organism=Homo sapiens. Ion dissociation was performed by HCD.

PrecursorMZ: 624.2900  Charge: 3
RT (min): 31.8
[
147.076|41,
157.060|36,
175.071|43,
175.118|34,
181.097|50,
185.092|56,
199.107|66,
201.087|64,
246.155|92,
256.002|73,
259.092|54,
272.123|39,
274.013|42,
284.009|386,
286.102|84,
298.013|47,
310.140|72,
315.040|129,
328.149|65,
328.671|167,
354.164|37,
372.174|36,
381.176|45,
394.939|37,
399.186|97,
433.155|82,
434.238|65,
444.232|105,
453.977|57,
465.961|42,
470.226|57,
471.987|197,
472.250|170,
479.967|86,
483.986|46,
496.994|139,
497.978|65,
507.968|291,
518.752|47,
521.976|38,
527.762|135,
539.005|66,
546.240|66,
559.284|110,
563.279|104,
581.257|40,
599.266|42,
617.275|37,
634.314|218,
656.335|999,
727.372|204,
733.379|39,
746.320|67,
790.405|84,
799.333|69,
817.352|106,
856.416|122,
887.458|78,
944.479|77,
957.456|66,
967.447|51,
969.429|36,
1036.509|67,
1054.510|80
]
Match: SSEELAEAPTEAPSPEAR (confidence 90%)
Modified residues: none
Formula: C77H123N21O33
Error: -5.9 ppm
Intensity explained: 58%
Bond coverage: 14 of 17
Observed mass: 1869.848 Da
Stretches of unproven order: P15-E16
Matched peaks: 147.08 a2, 157.06 b2-H2O, 175.07 b2, 175.12 y1, 181.10 PT-H2O internal, 185.09 PS internal, 199.11 PT internal, 201.09 AE internal, 246.16 y2, 259.09 EE internal, 272.12 AEA internal, 286.10 b3-H2O, 310.14 PTE-H2O internal, 328.15 PTE internal, 328.67 y6^2+, 354.16 EEL-H2O internal, 372.17 EEL internal, 399.19 EAPT internal, 433.16 b4, 470.23 y9-H2O^2+, 472.25 y4, 518.75 y10-H2O^2+, 527.76 y10^2+, 546.24 b5, 559.28 y5, 563.28 y11^2+, 599.27 b6-H2O, 617.28 b6, 656.34 y6, 727.37 y7, 746.32 b7, 817.35 b8, 856.42 y8, 957.46 y9, 1036.51 y10-H2O, 1054.51 y10